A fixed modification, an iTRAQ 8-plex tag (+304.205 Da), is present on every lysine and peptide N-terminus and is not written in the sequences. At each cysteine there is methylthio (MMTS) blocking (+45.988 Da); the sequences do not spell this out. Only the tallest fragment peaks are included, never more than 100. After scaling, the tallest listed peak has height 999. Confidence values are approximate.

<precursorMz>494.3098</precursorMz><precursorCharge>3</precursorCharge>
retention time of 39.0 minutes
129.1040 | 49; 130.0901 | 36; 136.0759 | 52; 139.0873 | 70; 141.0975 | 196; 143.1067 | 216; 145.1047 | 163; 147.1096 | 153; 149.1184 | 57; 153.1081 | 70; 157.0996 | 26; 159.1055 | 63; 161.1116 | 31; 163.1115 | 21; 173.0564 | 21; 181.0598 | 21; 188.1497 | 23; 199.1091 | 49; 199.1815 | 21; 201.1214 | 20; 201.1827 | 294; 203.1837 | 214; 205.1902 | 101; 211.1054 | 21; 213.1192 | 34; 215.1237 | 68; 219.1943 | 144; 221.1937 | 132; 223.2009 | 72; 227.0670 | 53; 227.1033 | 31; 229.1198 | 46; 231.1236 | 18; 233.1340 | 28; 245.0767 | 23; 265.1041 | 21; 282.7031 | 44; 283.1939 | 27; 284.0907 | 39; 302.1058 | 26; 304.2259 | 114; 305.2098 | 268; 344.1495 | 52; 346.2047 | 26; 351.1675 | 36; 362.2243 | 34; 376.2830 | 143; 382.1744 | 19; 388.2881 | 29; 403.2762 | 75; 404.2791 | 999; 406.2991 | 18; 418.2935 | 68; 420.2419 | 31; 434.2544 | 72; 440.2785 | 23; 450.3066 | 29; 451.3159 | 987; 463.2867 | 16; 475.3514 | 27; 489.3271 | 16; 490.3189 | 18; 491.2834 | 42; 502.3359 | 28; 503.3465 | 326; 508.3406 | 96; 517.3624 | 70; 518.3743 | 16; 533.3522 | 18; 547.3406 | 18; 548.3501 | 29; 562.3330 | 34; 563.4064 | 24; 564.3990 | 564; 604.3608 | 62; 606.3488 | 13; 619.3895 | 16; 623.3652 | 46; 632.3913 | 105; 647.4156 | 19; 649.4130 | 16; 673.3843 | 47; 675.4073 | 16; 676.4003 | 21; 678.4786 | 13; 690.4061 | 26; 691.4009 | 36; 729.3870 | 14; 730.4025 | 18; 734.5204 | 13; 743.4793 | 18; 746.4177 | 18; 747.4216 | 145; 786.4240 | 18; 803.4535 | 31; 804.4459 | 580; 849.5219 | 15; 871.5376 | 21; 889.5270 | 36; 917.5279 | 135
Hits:
- VVEDGILK	almost certain
Calculated monoisotopic mass: 1479.9122 Da
Precursor mass error: -3.1 ppm
Intensity explained: 52%
Bonds covered: 7 of 7
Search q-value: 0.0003
Organism: Homo sapiens
Observed mass: 1479.908 Da
Fragment annotation:
ion	m/z
y1	451.3159
y2	564.3990
y2 2+	282.7031
y4	734.5204
y5	849.5219
b1	404.2791
b2	503.3465
b3	632.3913
b4	747.4216
b5	804.4459
b6	917.5279
b5-H2O	786.4240
a1	376.2830
a2	475.3514
a6	889.5270
DG internal	173.0564
ED-H2O internal	227.0670
ED internal	245.0767
intact tag	305.2098

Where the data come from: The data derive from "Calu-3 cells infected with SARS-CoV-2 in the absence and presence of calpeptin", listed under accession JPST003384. Organism of origin: Homo sapiens. Sample conditions: strain: Calu-3; material: cells. The peptides come from proteins digested with trypsin. The experiment used TripleTOF 5600 as its mass spectrometer.